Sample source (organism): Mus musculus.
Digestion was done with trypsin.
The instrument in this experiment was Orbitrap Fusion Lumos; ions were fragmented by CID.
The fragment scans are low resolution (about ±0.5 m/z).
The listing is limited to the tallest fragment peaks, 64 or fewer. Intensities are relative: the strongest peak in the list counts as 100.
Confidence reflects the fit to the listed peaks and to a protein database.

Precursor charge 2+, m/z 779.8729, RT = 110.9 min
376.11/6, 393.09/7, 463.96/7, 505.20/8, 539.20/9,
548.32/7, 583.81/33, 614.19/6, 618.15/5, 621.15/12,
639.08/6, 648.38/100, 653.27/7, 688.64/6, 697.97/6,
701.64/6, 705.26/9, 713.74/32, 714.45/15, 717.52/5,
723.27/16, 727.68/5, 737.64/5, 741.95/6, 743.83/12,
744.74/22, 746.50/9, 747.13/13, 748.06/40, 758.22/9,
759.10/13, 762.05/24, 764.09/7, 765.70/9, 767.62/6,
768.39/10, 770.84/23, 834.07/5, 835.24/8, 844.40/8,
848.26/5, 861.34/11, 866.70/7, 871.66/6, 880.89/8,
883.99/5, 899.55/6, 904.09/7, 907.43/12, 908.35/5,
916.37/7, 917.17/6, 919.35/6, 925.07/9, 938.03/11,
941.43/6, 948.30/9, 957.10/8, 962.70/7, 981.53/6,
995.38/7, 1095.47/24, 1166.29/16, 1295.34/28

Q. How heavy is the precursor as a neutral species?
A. 1557.731 Da, where the mass equals 2 times (m/z − 1.00728).

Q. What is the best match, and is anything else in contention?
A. (+229.16)-IQFNESFAEMN (0.99)

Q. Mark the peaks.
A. y3 = 393.09; y4 = 463.96; b3 = 618.15; y6 = 697.97; parent-H2O²⁺ = 770.84; b5-NH3 = 844.40; b5 = 861.34; b6 = 948.30; b7 = 1095.47; b8 = 1166.29; b9 = 1295.34

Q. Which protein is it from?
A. Cytochrome c oxidase subunit 4 isoform 1, mitochondrial (Cox4i1, P19783), residues 84 to 94.

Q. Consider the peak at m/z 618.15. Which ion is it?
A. Assignment for m/z 618.15: b3, i.e. the first 3 residues (IQF), charge 1+.

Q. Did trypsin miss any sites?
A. Zero missed sites.